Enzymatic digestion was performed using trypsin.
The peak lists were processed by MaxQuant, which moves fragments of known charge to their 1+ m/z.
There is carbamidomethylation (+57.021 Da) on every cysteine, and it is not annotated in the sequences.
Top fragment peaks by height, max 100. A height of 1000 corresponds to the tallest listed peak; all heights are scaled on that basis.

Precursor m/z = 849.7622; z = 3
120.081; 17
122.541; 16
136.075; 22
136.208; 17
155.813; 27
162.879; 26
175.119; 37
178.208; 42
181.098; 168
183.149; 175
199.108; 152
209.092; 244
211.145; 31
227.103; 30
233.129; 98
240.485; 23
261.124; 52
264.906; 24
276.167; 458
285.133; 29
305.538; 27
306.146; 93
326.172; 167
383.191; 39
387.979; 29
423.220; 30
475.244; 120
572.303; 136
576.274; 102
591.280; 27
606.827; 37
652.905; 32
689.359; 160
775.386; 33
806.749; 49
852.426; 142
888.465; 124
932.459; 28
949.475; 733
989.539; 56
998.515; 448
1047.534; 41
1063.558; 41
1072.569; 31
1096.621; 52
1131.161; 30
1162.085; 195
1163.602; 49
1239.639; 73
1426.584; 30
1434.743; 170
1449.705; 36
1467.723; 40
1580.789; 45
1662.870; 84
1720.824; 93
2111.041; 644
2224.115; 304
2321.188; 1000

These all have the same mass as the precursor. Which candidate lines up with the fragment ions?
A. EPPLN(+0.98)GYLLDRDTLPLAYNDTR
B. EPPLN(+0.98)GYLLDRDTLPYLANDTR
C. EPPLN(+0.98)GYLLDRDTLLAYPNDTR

B, EPPLN(+0.98)GYLLDRDTLPYLANDTR. Count of matched b and y ions: 15 for A, 17 for B and 14 for C.

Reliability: 0.95
Assignments: 136.075 Y immonium, 175.119 y1, 183.149 int. PL-CO, 199.108 a2, 209.092 b2-H2O, 211.145 int. PL, 227.103 b2, 233.129 int. PY-CO, 261.124 int. PY, 276.167 y2, 306.146 b3-H2O, 326.172 int. PLN(+0.98), 383.191 int. PLN(+0.98)G, 475.244 y8^2+, 576.274 y5, 591.280 b6-H2O, 689.359 y6, 775.386 y13^2+, 806.749 y21^3+, 852.426 y7, 888.465 y15^2+, 932.459 y8-NH3, 949.475 y8, 998.515 b9, 1163.602 y10, 1434.743 y12, 1467.723 b13-H2O, 1580.789 b14-H2O, 1662.870 y14, 2111.041 y18, 2224.115 y19, 2321.188 y20